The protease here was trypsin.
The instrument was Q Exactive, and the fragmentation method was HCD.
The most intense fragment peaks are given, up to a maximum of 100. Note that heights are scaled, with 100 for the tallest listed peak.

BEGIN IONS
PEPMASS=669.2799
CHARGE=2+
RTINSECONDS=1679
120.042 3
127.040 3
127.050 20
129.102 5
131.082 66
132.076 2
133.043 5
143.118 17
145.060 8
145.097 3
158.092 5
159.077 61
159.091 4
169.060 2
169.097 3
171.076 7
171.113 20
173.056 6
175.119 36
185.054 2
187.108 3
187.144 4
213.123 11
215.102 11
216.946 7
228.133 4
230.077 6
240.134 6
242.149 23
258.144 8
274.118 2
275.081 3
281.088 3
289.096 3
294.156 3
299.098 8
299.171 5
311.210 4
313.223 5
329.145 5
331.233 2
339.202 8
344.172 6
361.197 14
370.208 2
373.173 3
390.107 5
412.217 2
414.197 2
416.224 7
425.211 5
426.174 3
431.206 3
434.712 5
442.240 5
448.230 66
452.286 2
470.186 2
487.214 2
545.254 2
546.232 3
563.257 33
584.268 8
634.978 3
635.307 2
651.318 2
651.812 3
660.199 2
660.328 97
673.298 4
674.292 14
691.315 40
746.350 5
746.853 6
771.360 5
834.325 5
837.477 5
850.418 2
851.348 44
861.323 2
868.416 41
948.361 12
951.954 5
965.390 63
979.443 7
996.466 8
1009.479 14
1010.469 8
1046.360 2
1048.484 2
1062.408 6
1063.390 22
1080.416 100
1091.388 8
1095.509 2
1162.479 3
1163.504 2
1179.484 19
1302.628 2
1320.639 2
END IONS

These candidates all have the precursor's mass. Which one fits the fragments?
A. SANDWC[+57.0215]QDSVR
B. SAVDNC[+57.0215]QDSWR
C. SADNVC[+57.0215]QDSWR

B fits best. In terms of matched b and y ions, the counts are 3 for A, 14 for B and 10 for C.

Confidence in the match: 99%
Peak assignments: 131.082: a_2, 133.043: immonium C(cam), 143.118: internal-AV-CO, 158.092: y_1-NH3, 159.077: b_2, 159.091: immonium W, 171.113: internal-AV, 175.119: y_1, 187.108: internal-VD-CO, 215.102: internal-VD, 230.077: internal-DN, 240.134: b_3-H2O, 258.144: b_3, 274.118: internal-SW, 275.081: internal-NC[+57.0215], 289.096: internal-C[+57.0215]Q, 329.145: internal-VDN, 344.172: y_2-NH3, 361.197: y_2, 373.173: b_4, 390.107: internal-DNC[+57.0215], 426.174: y_6++, 431.206: y_3-NH3, 448.230: y_3, 470.186: b_5-NH3, 487.214: b_5, 546.232: y_4-NH3, 563.257: y_4, 673.298: y_5-H2O, 674.292: y_5-NH3, 691.315: y_5, 834.325: y_6-NH3, 851.348: y_6, 948.361: y_7-NH3, 965.390: y_7, 1062.408: y_8-H2O, 1063.390: y_8-NH3, 1080.416: y_8, 1179.484: y_9